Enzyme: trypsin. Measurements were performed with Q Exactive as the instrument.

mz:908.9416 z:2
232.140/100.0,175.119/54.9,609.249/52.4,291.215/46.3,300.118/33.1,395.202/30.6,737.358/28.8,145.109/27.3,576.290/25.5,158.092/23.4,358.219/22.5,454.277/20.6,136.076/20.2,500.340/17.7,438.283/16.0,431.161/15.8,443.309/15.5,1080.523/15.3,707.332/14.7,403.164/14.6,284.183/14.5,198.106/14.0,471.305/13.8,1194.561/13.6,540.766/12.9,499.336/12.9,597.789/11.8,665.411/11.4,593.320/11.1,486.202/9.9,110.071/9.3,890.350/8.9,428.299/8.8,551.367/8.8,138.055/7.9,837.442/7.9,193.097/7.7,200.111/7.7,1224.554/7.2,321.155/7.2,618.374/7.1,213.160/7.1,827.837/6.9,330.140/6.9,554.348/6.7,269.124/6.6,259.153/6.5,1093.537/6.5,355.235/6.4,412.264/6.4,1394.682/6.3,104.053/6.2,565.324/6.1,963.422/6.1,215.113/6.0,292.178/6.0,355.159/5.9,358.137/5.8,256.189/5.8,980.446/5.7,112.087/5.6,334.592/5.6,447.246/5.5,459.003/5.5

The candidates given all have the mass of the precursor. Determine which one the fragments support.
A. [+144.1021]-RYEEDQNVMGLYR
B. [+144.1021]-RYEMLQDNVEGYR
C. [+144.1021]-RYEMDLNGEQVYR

The peptide is [+144.1021]-RYEMLQDNVEGYR (B).

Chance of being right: 0.99
Peak annotations: 175.119 (y(1)) | 395.202 (y(3)) | 737.358 (y(6)) | 980.446 (y(8)) | 1093.537 (y(9)) | 1224.554 (y(10)) | 593.320 (b(3)) | 837.442 (b(5)) | 1080.523 (b(7)) | 540.766 (b(7)(2+)) | 1194.561 (b(8)) | 597.789 (b(8)(2+)) | 158.092 (y(1)-NH3) | 321.155 (y(2)-NH3) | 963.422 (y(8)-NH3) | 447.246 (b(2)-NH3) | 576.290 (b(3)-NH3) | 707.332 (b(4)-NH3) | 565.324 (a(3)) | 358.137 (int(QDN)) | 104.053 (imm. M) | 112.087 (imm. R-NH3) | 136.076 (imm. Y) | 145.109 (intact tag)